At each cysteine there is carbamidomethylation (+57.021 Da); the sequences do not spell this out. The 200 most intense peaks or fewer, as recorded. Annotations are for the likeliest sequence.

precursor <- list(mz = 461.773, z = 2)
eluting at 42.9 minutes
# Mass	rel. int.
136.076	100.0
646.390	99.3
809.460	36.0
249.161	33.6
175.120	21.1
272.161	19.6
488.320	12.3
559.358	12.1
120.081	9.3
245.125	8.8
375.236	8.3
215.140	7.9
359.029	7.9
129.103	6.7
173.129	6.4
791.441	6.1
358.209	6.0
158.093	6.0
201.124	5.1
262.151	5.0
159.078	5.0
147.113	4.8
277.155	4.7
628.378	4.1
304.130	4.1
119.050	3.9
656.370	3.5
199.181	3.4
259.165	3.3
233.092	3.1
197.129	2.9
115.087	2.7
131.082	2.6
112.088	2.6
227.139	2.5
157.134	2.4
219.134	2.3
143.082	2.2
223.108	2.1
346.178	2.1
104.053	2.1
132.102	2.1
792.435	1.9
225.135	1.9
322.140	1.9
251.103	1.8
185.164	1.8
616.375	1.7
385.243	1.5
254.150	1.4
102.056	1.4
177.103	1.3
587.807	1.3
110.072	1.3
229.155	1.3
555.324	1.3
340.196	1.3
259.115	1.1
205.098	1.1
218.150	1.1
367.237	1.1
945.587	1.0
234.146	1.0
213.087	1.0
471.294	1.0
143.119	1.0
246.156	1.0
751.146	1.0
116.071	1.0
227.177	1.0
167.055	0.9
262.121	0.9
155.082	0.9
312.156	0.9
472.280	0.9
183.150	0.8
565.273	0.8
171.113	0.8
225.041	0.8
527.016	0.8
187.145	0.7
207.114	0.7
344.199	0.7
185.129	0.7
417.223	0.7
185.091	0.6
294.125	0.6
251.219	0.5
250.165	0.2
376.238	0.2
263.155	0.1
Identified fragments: 175.120 y1 +R | 262.151 y2 +S | 375.236 y3 +L | 488.320 y4 +L | 559.358 y5 +A | 646.390 y6 +S | 809.460 y7 +Y | 277.155 b2 +IY | 158.093 y1-NH3 | 245.125 y2-NH3 | 358.209 y3-NH3 | 471.294 y4-NH3 | 628.378 y6-H2O | 791.441 y7-H2O | 792.435 y7-NH3 | 346.178 b3-H2O | 249.161 a2 | 131.082 internal-SA-CO | 157.134 internal-AL-CO | 159.078 internal-SA | 173.129 internal-LS-CO | 185.129 internal-AL | 199.181 internal-LL-CO | 201.124 internal-LS | 223.108 internal-YS-CO | 227.177 internal-LL | 233.092 internal-YS-H2O | 251.103 internal-YS | 254.150 internal-SAL-H2O | 272.161 internal-SAL | 304.130 internal-YSA-H2O | 322.140 internal-YSA | 385.243 internal-SALL | 112.088 R-NH3 immonium | 136.076 Y immonium | 250.165 a2 isotope | 263.155 y2 isotope | 376.238 y3 isotope
Rank 1: IYSALLSR 0.99
Theoretical neutral mass: 921.5284 Da; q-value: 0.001; Protein match: exo-alpha-sialidase (TPE_2363, S5ZQA8); Protein positions: 291-298; Order not shown by the fragments: none

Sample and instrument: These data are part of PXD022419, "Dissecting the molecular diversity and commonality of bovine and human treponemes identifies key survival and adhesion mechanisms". Recorded for this sample: organism: Treponema sp. T19; material: cell pellet. The protein sample was treated with trypsin for digestion. Note that the instrument was Q Exactive.